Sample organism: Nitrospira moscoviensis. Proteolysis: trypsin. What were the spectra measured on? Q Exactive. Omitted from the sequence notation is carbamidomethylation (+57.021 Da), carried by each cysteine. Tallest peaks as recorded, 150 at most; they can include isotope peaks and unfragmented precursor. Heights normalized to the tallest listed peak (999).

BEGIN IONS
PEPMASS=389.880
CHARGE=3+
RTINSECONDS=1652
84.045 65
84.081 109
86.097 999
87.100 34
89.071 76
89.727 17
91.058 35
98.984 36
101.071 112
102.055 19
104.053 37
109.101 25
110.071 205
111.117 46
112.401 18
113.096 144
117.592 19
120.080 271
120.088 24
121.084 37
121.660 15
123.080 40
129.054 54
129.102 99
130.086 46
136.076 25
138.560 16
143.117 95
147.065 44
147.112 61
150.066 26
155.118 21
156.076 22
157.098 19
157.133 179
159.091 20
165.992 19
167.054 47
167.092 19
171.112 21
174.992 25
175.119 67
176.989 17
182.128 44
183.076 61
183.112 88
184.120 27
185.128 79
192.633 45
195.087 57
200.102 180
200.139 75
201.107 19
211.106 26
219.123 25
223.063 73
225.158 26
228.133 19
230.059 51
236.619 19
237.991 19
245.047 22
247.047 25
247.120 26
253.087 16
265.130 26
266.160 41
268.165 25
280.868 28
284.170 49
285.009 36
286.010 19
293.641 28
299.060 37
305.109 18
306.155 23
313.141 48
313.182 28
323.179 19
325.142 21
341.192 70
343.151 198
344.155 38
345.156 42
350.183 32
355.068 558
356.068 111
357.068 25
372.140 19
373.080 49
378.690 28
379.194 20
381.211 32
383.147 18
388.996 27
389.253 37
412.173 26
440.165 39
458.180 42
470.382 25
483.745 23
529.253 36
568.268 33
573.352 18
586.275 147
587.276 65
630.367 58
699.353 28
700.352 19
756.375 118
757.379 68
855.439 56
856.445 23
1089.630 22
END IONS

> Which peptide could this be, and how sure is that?
LAQVGLGGMGHK
Confidence in the match: confident

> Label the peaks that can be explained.
- immonium Q-NH3, 84.05
- immonium K-NH3, 84.08
- immonium L/I, 86.10
- immonium L/I iso1, 87.10
- immonium Q, 101.07
- immonium M, 104.05
- immonium H, 110.07
- y1-H2O, 129.10
- y1-NH3, 130.09
- y1, 147.11
- a2, 157.13
- b2, 185.13
- int(GLG), 228.13
- y4++, 236.62
- y5++, 265.13
- y2-H2O, 266.16
- y2, 284.17
- y6++, 293.64
- y3-H2O, 323.18
- y3, 341.19
- y7++, 350.18
- y8++, 378.69
- y8++ iso1, 379.19
- int(GMGH), 383.15
- y10-NH3++, 483.75
- y5, 529.25
- y6, 586.28
- y6 iso1, 587.28
- y7, 699.35
- y7 iso1, 700.35
- y8, 756.38
- y8 iso1, 757.38
- y9, 855.44
- y9 iso1, 856.45

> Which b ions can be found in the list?
b2.

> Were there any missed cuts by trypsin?
None.

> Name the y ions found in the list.
y1, y2, y3, y4, y5, y6, y7, y8 and y9.